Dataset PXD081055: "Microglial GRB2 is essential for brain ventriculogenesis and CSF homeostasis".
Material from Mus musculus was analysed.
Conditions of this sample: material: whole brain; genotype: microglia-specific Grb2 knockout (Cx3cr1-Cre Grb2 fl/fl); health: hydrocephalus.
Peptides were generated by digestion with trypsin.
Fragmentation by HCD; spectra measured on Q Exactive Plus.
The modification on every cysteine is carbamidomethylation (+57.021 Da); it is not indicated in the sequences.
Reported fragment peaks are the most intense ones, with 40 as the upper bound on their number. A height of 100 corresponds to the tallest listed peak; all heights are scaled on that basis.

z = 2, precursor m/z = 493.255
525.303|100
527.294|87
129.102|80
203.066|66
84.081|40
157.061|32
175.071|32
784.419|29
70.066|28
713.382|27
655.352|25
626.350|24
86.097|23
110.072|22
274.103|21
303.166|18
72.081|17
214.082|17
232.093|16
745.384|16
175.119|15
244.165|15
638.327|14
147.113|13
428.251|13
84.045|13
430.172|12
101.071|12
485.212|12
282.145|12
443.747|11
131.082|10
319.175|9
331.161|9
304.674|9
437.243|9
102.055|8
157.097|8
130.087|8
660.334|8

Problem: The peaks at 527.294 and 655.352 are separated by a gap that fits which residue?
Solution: The spacing of 128.058 matches glutamine (Q), whose residue mass is 128.059.

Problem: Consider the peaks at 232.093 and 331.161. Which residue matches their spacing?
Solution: The gap equals 99.068 and corresponds to valine (V), which has a residue mass of 99.068.

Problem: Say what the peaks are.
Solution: 175.119 [y1+ +R]; 527.294 [y5+]; 655.352 [y6+ +Q]; 175.071 [b2+ +SS]; 232.093 [b3+ +G]; 331.161 [b4+ +V]; 638.327 [y6-NH3+]; 319.175 [y6-H2O++]; 157.061 [b2-H2O+]; 214.082 [b3-H2O+]; 303.166 [a4+]; 282.145 [int PSP]; 70.066 [immonium P]; 72.081 [immonium V]; 84.045 [immonium Q-NH3]; 101.071 [immonium Q]

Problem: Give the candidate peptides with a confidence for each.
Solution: {"SSGVQPSPAR": 0.99}
Another precursor seems to contribute: SDASTPPSPK/2 at m/z 493.74, with 147.113 [y1+]; 203.066 [b2+]; 244.165 [y2+]; 274.103 [b3+]; 428.251 [y4+]; 525.303 [y5+]; 626.350 [y6+]; 713.382 [y7+]; 784.419 [y8+]